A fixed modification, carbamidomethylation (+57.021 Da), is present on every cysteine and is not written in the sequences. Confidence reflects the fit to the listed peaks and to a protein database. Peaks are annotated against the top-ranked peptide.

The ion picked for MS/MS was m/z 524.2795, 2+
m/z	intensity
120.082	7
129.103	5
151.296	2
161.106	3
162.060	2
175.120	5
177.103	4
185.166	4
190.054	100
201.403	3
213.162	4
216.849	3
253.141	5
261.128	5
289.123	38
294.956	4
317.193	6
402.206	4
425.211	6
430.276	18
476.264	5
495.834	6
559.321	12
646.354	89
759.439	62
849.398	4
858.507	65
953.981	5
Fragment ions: 175.120 [y1+ +R], 317.193 [y3+ +AA], 430.276 [y4+ +L], 559.321 [y5+ +E], 646.354 [y6+ +S], 759.439 [y7+ +L], 858.507 [y8+ +V], 190.054 [b1+ +(+42.01)-M(+15.99)], 289.123 [b2+ +V], 402.206 [b3+ +L], 162.060 [a1+], 261.128 [a2+], 185.166 [int. VL-CO], 213.162 [int. VL]
Peptide call: (+42.01)-M(+15.99)VLSELAAR - 99%
Modified residues: acetylation on the N-terminus and oxidation on M1; Molecular formula: C44H78N12O15S; Mass error: +1.3 ppm; Intensity explained: 87%; Bonds covered: 7 of 8; From protein: Uncharacterized protein CXorf38 (CXorf38, Q8TB03); Taxon: Homo sapiens; Neutral mass: 1046.544 Da

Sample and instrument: Material from Homo sapiens was analysed. Cleavage enzyme: trypsin. The peptide ions were fragmented by HCD.